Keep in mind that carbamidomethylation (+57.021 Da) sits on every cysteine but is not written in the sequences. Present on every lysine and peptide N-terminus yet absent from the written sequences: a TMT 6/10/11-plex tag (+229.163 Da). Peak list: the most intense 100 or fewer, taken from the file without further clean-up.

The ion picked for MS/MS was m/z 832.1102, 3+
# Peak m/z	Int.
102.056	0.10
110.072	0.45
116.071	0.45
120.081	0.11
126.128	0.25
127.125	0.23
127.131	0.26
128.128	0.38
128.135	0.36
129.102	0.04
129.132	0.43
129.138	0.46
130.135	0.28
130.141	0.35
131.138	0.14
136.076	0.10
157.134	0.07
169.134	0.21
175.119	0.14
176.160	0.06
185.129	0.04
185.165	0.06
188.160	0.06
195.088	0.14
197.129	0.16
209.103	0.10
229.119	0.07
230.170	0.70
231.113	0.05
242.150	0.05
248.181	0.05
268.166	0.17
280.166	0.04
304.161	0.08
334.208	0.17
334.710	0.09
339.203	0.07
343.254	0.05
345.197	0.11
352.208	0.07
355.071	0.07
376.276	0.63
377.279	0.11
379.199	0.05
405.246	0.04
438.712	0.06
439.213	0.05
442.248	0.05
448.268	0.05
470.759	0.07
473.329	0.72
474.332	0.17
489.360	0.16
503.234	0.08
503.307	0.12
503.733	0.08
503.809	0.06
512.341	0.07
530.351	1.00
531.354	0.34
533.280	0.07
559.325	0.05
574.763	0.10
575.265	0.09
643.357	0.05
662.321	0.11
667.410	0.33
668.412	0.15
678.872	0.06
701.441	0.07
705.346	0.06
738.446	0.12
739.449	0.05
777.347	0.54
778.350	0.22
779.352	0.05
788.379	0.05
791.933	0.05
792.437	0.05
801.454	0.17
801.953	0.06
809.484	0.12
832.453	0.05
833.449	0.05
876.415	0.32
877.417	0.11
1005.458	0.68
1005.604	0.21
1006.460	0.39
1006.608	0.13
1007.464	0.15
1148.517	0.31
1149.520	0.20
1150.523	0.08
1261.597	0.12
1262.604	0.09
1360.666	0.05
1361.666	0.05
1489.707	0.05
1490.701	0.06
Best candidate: DTSEDVEE[Methyl]LVEPVAAHGPK
Estimated probability: 90%
Modified residues: methylation on E8; Formula: C103[13C]8H178N24[15N]2O38; Calculated monoisotopic mass: 2493.3004 Da; Error: +3.3 ppm; Intensity explained: 81%; Order not fixed by the main ion series: T2-S3, P12-V13
Ion assignments:
ion	m/z
y1	376.276
y2	473.329
y3	530.351
y4	667.410
y4^2	334.208
y5	738.446
y6	809.484
y6^2	405.246
y8	1005.604
y8^2	503.307
b1	345.197
b3	533.280
b4	662.321
b5	777.347
b6	876.415
b7	1005.458
b8	1148.517
b9	1261.597
b10	1360.666
b11	1489.707
y3-18	512.341
internal PV-28	169.134
internal HG	195.088
internal PV	197.129
internal AH	209.103
internal VE	229.119
internal VAA	242.150
internal PVA	268.166
internal PVAA	339.203
immonium E	102.056
immonium H	110.072
cleaved tag	230.170
tag reporter	126.128
tag reporter	127.125
tag reporter	127.131
tag reporter	128.128
tag reporter	128.135
tag reporter	129.132
tag reporter	129.138
tag reporter	130.135
tag reporter	130.141
tag reporter	131.138
y4^2 M+1	334.710
y1 M+1	377.279
y2 M+1	474.332
y8^2 M+1	503.809
y3 M+1	531.354
y4 M+1	668.412
y5 M+1	739.449
b5 M+1	778.350
b5 M+2	779.352
b6 M+1	877.417
b7 M+1	1006.460
y8 M+1	1006.608
b7 M+2	1007.464
b8 M+1	1149.520
b8 M+2	1150.523
b9 M+1	1262.604
b10 M+1	1361.666
b11 M+1	1490.701

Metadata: This one is from Mus musculus. Recorded for this sample: strain: C57BL/6 background; material: tibialis anterior muscle; health: mixed: healthy and Duchenne muscular dystrophy models; multiplexed genotypes: wild type, mdx, mdx52 (3 mice each); fraction: IEF fraction 29. Protease for the digest: trypsin. Mass spectrometer: Q Exactive. Fragmentation method: HCD.